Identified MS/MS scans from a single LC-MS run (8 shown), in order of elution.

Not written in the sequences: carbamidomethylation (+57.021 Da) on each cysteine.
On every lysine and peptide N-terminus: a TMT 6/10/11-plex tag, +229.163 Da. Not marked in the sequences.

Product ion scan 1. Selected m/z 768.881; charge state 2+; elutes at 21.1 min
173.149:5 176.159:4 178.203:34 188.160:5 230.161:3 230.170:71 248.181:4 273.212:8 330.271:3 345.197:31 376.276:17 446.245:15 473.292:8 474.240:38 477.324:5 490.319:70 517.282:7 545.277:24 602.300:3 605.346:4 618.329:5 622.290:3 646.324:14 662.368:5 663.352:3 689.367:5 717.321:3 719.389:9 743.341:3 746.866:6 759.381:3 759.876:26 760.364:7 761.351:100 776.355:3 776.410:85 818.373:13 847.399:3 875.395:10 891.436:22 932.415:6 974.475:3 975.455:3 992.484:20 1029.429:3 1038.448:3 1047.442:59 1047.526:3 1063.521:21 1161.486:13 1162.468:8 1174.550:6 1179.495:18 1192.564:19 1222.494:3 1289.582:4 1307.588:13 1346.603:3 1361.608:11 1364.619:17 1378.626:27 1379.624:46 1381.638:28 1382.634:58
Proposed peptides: {"DEATDGGGDNK": "99%"}
Modified residues: only the fixed ones
Backbone bonds with an ion: 10 of 10
From protein: Chromodomain-helicase-DNA-binding protein 4 (Chd4, Q6PDQ2)
Fragment ions: tag ion 230.17 | b1 345.20 | y1 376.28 | a2 446.25 | y2-NH3 473.29 | b2 474.24 | y2 490.32 | a3 517.28 | b3 545.28 | y3 605.35 | a4 618.33 | b4 646.32 | y4 662.37 | y5 719.39 | b5-H2O 743.34 | y6-NH3 759.38 | prec-H2O++ 759.88 | prec-NH3++ 760.36 | b5 761.35 | y6 776.41 | b6 818.37 | a7 847.40 | b7 875.40 | y7 891.44 | b8 932.42 | y8-H2O 974.48 | y8-NH3 975.46 | y8 992.48 | b9-H2O 1029.43 | b9 1047.44 | y9 1063.52 | b10 1161.49 | y10-H2O 1174.55 | y10 1192.56

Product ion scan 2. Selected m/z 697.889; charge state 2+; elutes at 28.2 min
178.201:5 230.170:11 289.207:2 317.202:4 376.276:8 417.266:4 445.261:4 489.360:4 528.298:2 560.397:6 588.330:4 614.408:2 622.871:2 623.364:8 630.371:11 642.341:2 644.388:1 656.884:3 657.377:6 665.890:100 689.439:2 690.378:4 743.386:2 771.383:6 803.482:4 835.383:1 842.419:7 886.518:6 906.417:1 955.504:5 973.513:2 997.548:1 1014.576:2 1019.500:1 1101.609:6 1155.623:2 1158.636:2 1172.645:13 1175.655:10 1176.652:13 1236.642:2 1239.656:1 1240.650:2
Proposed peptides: {"SQM[Oxidation]NEALK": "90%"}
Modified residues: oxidation on M3
Backbone bonds with an ion: 7 of 7
From protein: Protein FAM151B (Fam151b, D3YUE4)
Fragment ions: tag ion 230.17 | a1 289.21 | b1 317.20 | y1 376.28 | a2 417.27 | b2 445.26 | y2 489.36 | b3-CH4SO 528.30 | y3 560.40 | b4-CH4SO 642.34 | prec-CH4SO++ 665.89 | y4 689.44 | b5-CH4SO 771.38 | y5 803.48 | b5 835.38 | b6-CH4SO 842.42 | y6-CH4SO 886.52 | b6 906.42 | b7-CH4SO 955.50 | y7-CH4SO 1014.58 | b7 1019.50

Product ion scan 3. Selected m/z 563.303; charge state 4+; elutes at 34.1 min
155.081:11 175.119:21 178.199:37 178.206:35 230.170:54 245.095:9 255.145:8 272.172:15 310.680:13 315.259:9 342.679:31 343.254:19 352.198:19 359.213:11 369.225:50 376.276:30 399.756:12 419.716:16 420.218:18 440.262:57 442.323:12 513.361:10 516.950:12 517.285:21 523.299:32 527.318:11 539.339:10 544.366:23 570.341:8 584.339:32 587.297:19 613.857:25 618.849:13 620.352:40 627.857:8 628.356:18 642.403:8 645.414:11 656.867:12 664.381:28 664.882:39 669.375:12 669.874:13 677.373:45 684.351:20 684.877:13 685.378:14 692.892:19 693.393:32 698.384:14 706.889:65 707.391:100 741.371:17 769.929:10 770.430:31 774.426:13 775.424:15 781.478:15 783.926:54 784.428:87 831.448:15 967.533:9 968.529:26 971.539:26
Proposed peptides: {"IVAERPGTNSTGPGPM[Oxidation]APPR": "99%"}
Modified residues: oxidation on M16
Backbone bonds with an ion: 16 of 19
From protein: Transcription intermediary factor 1-beta (Trim28, Q62318)
Fragment ions: y1 175.12 | tag ion 230.17 | y2-NH3 255.15 | y2 272.17 | y6-CH4SO++ 310.68 | a1 315.26 | y6++ 342.68 | b1 343.25 | y3-NH3 352.20 | y3 369.23 | b5++ 399.76 | y8++ 419.72 | y4 440.26 | b2 442.32 | b3 513.36 | y5-CH4SO 523.30 | b8++ 527.32 | b9++ 584.34 | y5 587.30 | b10-H2O++ 618.85 | y6-CH4SO 620.35 | b10++ 627.86 | b4 642.40 | b11-H2O++ 669.38 | b11-H2O++ 13C 669.87 | y7-CH4SO 677.37 | y6 684.35 | b12++ 706.89 | b12++ 13C 707.39 | y7 741.37 | y8-CH4SO 774.43 | b5-NH3 781.48 | b14++ 783.93 | b14++ 13C 784.43 | y9-CH4SO 831.45

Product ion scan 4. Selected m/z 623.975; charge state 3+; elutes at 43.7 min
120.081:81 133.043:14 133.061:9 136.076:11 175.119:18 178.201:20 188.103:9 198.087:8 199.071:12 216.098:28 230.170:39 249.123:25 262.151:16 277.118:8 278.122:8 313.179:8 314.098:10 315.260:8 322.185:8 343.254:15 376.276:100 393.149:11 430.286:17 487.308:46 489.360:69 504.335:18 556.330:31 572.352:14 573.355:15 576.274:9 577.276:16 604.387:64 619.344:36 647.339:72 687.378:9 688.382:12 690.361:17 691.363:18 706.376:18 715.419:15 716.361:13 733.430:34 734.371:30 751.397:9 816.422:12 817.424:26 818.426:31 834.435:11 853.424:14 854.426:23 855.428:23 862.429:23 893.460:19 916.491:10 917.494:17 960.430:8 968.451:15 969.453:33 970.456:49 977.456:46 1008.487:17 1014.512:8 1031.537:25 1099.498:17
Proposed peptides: {"LSGCSQDCEDLK": "99%"}
Modified residues: only the fixed ones
Backbone bonds with an ion: 11 of 11
From protein: Prolow-density lipoprotein receptor-related protein 1 (Lrp1, Q91ZX7)
Fragment ions: C(cam) immonium 133.04 | int. SQ-CO 188.10 | int. SQ-H2O 198.09 | int. SQ 216.10 | tag ion 230.17 | a1 315.26 | b1 343.25 | y1 376.28 | b2 430.29 | b3 487.31 | y2 489.36 | y3 604.39 | a4 619.34 | b4 647.34 | a5 706.38 | y4-H2O 715.42 | b5-H2O 716.36 | y4 733.43 | b5 734.37 | a6 834.44 | b6 862.43 | y5 893.46 | b7-NH3 960.43 | b7 977.46 | y6 1008.49

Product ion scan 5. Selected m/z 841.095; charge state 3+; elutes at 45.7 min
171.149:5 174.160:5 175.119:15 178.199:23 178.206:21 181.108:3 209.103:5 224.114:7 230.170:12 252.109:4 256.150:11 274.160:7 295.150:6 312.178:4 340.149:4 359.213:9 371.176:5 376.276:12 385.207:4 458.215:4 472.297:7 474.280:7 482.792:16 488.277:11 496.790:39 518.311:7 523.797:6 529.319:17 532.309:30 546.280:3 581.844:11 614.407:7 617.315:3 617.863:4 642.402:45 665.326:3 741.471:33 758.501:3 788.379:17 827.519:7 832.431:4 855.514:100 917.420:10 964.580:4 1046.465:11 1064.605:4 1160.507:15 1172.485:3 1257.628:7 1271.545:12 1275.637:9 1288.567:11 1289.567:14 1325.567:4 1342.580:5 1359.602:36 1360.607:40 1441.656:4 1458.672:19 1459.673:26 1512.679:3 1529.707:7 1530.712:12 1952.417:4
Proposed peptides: {"ELGLVNHAVAQNEEGNAAYHR": "99%"}
Modified residues: only the fixed ones
Backbone bonds with an ion: 18 of 20
From protein: Enoyl-CoA hydratase domain-containing protein 2, mitochondrial (Echdc2, Q3TLP5)
Fragment ions: y1 175.12 | int. HA-CO 181.11 | int. HA 209.10 | int. NH-CO 224.11 | tag ion 230.17 | int. NH 252.11 | y2-NH3 295.15 | y2 312.18 | b1 359.21 | y3-NH3 458.22 | b2 472.30 | b7-NH3++ 488.28 | b7++ 496.79 | b8-NH3++ 523.80 | b3 529.32 | b8++ 532.31 | y4 546.28 | b9++ 581.84 | a4 614.41 | y5 617.32 | b4 642.40 | b5 741.47 | y7 788.38 | a6 827.52 | b6 855.51 | y8 917.42 | y9 1046.47 | y10 1160.51 | y11-NH3 1271.55 | y11 1288.57 | y11 13C 1289.57 | y12-NH3 1342.58 | y12 1359.60 | y12 13C 1360.61 | y13-NH3 1441.66 | y13 1458.67 | y13 13C 1459.67 | y14-NH3 1512.68 | y14 1529.71 | y14 13C 1530.71

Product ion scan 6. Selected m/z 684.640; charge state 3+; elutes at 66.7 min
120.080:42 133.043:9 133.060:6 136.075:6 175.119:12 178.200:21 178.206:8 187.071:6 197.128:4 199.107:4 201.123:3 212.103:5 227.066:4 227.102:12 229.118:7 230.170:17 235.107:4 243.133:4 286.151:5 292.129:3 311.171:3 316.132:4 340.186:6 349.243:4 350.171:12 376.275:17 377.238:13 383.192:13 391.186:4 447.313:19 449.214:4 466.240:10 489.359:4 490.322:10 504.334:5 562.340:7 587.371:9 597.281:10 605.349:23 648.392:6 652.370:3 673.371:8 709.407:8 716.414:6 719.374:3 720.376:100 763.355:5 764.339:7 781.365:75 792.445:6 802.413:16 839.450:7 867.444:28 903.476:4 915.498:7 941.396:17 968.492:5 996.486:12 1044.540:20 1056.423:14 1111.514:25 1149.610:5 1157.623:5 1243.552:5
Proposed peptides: {"FLDDFEDCPSMYQR": "99%"}
Modified residues: only the fixed ones
Backbone bonds with an ion: 11 of 13
From protein: Gamma-glutamylaminecyclotransferase (Ggact, Q923B0)
Fragment ions: F immonium 120.08 | C(cam) immonium 133.04 | Y immonium 136.08 | y1 175.12 | int. LD-CO 201.12 | int. LD 229.12 | tag ion 230.17 | y2-NH3 286.15 | int. YQ 292.13 | int. PSM 316.13 | a1 349.24 | b1 377.24 | y6++ 391.19 | y3-NH3 449.21 | y3 466.24 | b2 490.32 | y4 597.28 | b3 605.35 | b4 720.38 | y6-H2O 763.36 | y6-NH3 764.34 | y6 781.37 | a5 839.45 | b5 867.44 | y7 941.40 | a6 968.49 | b6 996.49 | y8 1056.42 | b7 1111.51

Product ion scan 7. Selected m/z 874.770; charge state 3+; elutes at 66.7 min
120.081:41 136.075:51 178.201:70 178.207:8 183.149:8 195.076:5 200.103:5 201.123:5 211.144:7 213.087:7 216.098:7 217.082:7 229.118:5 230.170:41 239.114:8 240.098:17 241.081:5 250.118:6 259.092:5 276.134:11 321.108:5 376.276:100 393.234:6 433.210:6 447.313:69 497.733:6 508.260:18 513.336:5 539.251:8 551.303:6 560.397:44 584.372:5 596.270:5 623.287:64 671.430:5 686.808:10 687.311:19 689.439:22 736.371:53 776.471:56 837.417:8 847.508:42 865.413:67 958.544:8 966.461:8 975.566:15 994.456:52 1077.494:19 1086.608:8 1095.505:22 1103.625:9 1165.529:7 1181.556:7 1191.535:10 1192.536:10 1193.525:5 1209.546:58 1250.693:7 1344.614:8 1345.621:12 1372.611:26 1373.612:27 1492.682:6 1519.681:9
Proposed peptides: {"YDDIEETNYFQQASELAK": "99%"}
Modified residues: only the fixed ones
Backbone bonds with an ion: 17 of 17
From protein: NADH-ubiquinone oxidoreductase 75 kDa subunit, mitochondrial (Ndufs1, Q91VD9)
Fragment ions: F immonium 120.08 | Y immonium 136.08 | int. QA 200.10 | int. DI-CO 201.12 | int. TN 216.10 | int. SE 217.08 | int. DI 229.12 | tag ion 230.17 | int. EE-H2O 241.08 | int. EE 259.09 | int. FQ 276.13 | y1 376.28 | b1 393.23 | y2 447.31 | b2 508.26 | y3 560.40 | b3 623.29 | y4-H2O 671.43 | y4 689.44 | b4 736.37 | y5 776.47 | a5 837.42 | y6 847.51 | b5 865.41 | y7-NH3 958.54 | a6 966.46 | y7 975.57 | b6 994.46 | b7-H2O 1077.49 | y8-NH3 1086.61 | b7 1095.51 | y8 1103.63 | a8 1181.56 | b8-H2O 1191.54 | b8-H2O 13C 1192.54 | b8 1209.55 | y9 1250.69 | a9 1344.61 | a9 13C 1345.62 | b9 1372.61 | b9 13C 1373.61 | b10 1519.68

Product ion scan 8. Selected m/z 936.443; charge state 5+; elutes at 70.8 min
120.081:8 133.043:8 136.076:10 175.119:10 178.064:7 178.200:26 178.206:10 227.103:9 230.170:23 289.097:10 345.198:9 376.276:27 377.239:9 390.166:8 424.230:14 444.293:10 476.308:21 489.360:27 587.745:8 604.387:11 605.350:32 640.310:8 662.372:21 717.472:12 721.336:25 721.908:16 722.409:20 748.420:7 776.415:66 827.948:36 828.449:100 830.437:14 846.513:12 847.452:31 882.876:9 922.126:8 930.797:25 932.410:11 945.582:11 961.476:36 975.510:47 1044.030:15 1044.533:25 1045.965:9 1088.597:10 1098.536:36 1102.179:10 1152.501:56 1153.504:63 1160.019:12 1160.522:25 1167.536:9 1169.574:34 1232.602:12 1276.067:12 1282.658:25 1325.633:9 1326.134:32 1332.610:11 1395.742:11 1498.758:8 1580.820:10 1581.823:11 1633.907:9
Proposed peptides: {"FVEGNAQLCQPEYIHICDGSEEEYGQLLAHMQEEGVIR": "90%"}
Modified residues: only the fixed ones
Backbone bonds with an ion: 17 of 37
From protein: Phosphoenolpyruvate carboxykinase, cytosolic [GTP] (Pck1, Q9Z2V4)
Fragment ions: F immonium 120.08 | C(cam) immonium 133.04 | Y immonium 136.08 | y1 175.12 | tag ion 230.17 | b1 377.24 | int. PEY 390.17 | y4 444.29 | b2 476.31 | b3 605.35 | int. PEYIH 640.31 | b4 662.37 | a5 748.42 | b5 776.42 | y7 830.44 | b6 847.45 | y8 961.48 | b7 975.51 | b8 1088.60 | y9 1098.54 | y10 1169.57 | y11 1282.66 | y12 1395.74 | y14 1580.82 | y14 13C 1581.82

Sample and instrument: The biological source of the sample is Mus musculus. Experimental condition: run type: fraction series; material: liver; genotype: Hlcs floxed; time: 24 h fasted; tmt mix: eGFP-injected control and iCre-injected Hlcs liver knockout; fraction: 16. Digestion enzyme: trypsin. Acquisition details: instrument Orbitrap Fusion Lumos, fragmentation HCD.